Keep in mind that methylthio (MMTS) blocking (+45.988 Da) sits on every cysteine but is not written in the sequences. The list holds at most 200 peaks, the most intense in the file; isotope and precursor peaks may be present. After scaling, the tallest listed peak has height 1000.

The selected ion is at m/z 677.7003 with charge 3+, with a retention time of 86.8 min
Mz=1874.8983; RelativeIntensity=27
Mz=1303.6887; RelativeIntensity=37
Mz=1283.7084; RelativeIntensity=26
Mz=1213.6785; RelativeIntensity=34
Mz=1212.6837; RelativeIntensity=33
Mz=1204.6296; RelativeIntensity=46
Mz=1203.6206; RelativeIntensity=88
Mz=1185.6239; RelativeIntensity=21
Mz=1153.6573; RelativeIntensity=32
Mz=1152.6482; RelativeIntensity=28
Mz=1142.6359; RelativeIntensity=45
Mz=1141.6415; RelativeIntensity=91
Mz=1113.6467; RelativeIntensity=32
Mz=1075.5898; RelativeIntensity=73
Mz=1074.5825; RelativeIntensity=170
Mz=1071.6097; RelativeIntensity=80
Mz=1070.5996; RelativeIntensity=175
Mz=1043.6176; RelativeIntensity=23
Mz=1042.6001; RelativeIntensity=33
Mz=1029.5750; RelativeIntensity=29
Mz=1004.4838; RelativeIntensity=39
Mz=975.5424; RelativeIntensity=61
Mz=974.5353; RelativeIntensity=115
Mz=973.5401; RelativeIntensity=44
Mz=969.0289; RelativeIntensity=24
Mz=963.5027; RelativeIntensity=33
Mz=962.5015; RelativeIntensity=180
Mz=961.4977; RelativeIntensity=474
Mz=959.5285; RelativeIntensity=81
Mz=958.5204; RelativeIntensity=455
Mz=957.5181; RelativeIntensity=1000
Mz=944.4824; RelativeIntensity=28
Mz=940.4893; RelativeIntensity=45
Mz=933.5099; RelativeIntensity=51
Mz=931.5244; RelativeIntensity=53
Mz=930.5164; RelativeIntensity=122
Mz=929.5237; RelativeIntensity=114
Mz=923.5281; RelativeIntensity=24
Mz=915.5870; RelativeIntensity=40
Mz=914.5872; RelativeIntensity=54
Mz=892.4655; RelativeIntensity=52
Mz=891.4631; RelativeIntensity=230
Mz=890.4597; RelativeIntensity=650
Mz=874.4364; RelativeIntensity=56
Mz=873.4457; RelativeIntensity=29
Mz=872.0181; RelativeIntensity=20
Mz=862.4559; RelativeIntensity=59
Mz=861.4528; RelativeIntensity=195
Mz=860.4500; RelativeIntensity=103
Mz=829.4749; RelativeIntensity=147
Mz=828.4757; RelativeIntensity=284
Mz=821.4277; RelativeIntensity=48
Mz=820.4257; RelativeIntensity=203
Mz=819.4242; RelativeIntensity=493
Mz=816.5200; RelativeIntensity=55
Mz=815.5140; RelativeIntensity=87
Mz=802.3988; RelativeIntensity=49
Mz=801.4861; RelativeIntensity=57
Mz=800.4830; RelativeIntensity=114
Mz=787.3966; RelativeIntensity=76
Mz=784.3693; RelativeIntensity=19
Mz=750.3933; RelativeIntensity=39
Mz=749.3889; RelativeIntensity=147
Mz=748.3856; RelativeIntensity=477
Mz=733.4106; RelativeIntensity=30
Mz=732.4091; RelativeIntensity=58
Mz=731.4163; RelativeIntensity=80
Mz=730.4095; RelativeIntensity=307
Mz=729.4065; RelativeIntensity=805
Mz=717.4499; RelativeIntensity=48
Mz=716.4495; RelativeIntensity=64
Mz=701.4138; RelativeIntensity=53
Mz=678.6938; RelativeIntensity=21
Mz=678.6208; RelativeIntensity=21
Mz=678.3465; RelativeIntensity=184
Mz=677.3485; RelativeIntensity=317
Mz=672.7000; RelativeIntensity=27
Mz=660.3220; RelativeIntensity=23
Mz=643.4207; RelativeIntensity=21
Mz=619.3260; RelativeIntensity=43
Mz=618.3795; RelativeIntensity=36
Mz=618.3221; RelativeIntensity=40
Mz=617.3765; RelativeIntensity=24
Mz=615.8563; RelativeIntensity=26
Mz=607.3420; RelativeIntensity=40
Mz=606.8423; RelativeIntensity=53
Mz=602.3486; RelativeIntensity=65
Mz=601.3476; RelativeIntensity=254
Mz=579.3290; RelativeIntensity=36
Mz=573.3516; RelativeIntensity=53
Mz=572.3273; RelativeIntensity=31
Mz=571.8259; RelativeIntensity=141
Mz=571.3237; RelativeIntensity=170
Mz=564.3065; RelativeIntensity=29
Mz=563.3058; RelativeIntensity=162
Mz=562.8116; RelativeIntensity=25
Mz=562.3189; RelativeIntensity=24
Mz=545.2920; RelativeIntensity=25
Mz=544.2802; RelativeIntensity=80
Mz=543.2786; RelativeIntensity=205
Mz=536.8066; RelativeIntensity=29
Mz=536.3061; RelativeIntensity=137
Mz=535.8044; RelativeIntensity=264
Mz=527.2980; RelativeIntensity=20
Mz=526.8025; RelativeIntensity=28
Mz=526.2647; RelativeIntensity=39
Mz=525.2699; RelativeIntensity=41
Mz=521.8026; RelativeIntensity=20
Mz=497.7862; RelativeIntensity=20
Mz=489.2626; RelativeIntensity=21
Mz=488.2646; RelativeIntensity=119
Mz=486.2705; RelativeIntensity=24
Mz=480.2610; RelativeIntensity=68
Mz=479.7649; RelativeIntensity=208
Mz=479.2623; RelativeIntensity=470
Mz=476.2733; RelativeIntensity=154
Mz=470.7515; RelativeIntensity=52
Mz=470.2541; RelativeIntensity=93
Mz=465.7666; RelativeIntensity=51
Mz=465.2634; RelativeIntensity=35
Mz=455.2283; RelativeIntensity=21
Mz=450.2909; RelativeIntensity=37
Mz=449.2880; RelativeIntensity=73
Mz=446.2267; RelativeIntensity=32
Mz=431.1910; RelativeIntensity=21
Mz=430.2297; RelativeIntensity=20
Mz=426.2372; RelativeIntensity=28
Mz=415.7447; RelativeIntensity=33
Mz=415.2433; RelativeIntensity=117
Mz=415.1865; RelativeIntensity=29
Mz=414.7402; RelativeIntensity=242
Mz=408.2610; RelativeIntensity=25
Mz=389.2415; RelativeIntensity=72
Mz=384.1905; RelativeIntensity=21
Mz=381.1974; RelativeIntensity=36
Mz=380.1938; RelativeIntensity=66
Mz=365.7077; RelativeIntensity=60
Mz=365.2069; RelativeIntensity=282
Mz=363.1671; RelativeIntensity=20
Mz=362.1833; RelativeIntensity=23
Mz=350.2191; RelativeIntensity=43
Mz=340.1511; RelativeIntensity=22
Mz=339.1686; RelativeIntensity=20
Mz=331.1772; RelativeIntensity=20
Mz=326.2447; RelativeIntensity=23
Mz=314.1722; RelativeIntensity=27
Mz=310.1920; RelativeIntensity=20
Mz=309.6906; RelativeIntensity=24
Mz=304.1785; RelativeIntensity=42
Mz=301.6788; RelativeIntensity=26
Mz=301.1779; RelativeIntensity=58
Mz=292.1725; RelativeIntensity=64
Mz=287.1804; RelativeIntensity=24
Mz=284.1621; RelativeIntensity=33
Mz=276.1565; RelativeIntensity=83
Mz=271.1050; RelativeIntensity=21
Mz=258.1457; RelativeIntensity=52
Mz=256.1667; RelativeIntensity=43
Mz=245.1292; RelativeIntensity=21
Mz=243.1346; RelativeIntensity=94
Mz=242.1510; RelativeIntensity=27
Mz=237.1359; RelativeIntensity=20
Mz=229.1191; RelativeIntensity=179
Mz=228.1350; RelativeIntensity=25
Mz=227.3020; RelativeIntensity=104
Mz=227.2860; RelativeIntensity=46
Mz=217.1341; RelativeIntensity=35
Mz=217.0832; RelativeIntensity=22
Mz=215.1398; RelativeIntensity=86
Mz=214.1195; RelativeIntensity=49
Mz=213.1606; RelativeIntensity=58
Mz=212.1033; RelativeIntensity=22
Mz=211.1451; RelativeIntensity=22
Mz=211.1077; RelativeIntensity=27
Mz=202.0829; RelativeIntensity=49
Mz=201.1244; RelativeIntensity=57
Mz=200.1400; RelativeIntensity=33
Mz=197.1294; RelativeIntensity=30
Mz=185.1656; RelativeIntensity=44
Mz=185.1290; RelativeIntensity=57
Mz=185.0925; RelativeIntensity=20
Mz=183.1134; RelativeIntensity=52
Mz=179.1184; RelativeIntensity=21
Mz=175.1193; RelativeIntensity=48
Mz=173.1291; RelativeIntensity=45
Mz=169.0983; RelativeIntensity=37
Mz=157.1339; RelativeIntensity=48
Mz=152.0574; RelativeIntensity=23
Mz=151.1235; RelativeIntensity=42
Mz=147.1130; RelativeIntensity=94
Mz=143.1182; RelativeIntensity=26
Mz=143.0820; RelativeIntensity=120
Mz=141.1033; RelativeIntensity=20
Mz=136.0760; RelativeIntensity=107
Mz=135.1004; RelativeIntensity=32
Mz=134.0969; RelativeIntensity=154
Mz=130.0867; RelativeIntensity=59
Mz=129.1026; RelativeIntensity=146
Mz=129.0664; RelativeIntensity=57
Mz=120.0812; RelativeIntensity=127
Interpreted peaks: 147.1130 -> y1 | 276.1565 -> y2 | 389.2415 -> y3 | 476.2733 -> y4 | 563.3058 -> y5 | 748.3856 -> y7 | 819.4242 -> y8 | 890.4597 -> y9 | 961.4977 -> y10 | 1074.5825 -> y11 | 1203.6206 -> y12 | 304.1785 -> b2 | 488.2646 -> b4 | 601.3476 -> b5 | 301.1779 -> b5^2 | 729.4065 -> b6 | 365.2069 -> b6^2 | 828.4757 -> b7 | 414.7402 -> b7^2 | 957.5181 -> b8 | 479.2623 -> b8^2 | 1070.5996 -> b9 | 535.8044 -> b9^2 | 1141.6415 -> b10 | 571.3237 -> b10^2 | 1212.6837 -> b11 | 606.8423 -> b11^2 | 1283.7084 -> b12 | 129.1026 -> y1-H2O | 130.0867 -> y1-NH3 | 258.1457 -> y2-H2O | 545.2920 -> y5-H2O | 660.3220 -> y6-NH3 | 802.3988 -> y8-NH3 | 1185.6239 -> y12-H2O | 470.2541 -> b4-H2O | 292.1725 -> b5-H2O^2 | 940.4893 -> b8-NH3 | 526.8025 -> b9-H2O^2 | 562.3189 -> b10-H2O^2 | 562.8116 -> b10-NH3^2 | 573.3516 -> a5 | 701.4138 -> a6 | 800.4830 -> a7 | 929.5237 -> a8 | 1113.6467 -> a10 | 143.0820 -> AA internal | 157.1339 -> LA-CO internal | 173.1291 -> SL-CO internal | 183.1134 -> SL-H2O internal | 185.0925 -> PS internal | 185.1290 -> LA internal | 200.1400 -> QV-CO internal | 201.1244 -> SL internal | 202.0829 -> NS internal | 211.1077 -> VE-H2O internal | 214.1195 -> AAA internal | 215.1398 -> EL-CO internal | 217.1341 -> FP-CO internal | 228.1350 -> QV internal | 229.1191 -> VE internal | 242.1510 -> LQ internal | 243.1346 -> EL internal | 245.1292 -> FP internal | 256.1667 -> LAA internal | 314.1722 -> ELA internal | 426.2372 -> PSLQ internal | 120.0812 -> Imm-F | 301.6788 -> b5^2+i | 365.7077 -> b6^2+i | 415.2433 -> b7^2+i | 415.7447 -> b7^2+2i | 479.7649 -> b8^2+i | 536.3061 -> b9^2+i | 536.8066 -> b9^2+2i | 564.3065 -> y5+i | 571.8259 -> b10^2+i | 572.3273 -> b10^2+2i | 602.3486 -> b5+i | 607.3420 -> b11^2+i | 730.4095 -> b6+i | 731.4163 -> b6+2i | 749.3889 -> y7+i | 750.3933 -> y7+2i | 801.4861 -> a7+i | 820.4257 -> y8+i | 821.4277 -> y8+2i | 829.4749 -> b7+i | 891.4631 -> y9+i | 892.4655 -> y9+2i | 958.5204 -> b8+i | 959.5285 -> b8+2i | 962.5015 -> y10+i | 963.5027 -> y10+2i | 1071.6097 -> b9+i | 1075.5898 -> y11+i | 1142.6359 -> b10+i | 1204.6296 -> y12+i | 1213.6785 -> b11+i
Hits:
* RFPSLQVELAAAANSSLEK	99%
PTMs: none
Elemental formula: C89H147N25O29
Monoisotopic mass: 2030.0797 Da
Cleavages seen: 15 of 18
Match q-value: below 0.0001
Precursor neutral mass: 2030.079 Da
Order not shown by the fragments: R1-F2, P3-S4, A13-N14

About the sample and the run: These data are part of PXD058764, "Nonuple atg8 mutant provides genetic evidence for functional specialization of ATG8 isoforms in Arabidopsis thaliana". Species sampled: Arabidopsis thaliana. Recorded for this sample: strain: Col-0; material: seedlings, 7-day-old; extract: streptavidin pull-down of biotinylated proteins, on-bead trypsin digest. The proteins underwent trypsin digestion. Acquisition details: instrument Orbitrap Exploris 480, fragmentation HCD.